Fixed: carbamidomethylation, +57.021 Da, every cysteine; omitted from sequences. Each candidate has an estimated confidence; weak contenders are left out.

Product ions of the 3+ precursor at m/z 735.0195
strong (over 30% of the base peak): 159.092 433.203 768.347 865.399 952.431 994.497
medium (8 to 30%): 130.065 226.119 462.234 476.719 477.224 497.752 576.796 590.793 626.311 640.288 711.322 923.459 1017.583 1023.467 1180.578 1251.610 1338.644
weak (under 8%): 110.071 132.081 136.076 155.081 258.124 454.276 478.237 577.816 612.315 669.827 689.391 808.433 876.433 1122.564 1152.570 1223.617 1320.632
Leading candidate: PTVRPQEDAWASPGAYGMGGR 99%
Molecular formula: C95H143N29O30S; Theoretical neutral mass: 2202.0276 Da; Error: +4.1 ppm; Intensity explained: 87%; Organism: Homo sapiens; Residues the ladder does not order: P1-R4, P5-E7, G17-R21
Marked peaks:
y5+: 477.224
y6+: 640.288
y7+: 711.322
y8+: 768.347
y9+: 865.399
y9++: 433.203
y10+: 952.431
y10++: 476.719
y11+: 1023.467
b4+: 454.276
b7+: 808.433
b8+: 923.459
b8++: 462.234
b9+: 994.497
b9++: 497.752
b10+: 1180.578
b10++: 590.793
b11+: 1251.610
b11++: 626.311
b12+: 1338.644
b12++: 669.827
b12-H2O+: 1320.632
a11+: 1223.617
internal-PG: 155.081
internal-PQ: 226.119
internal-AW: 258.124
immonium Y: 136.076
immonium W: 159.092

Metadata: The material is from Homo sapiens. The technique used to fragment the peptides was HCD.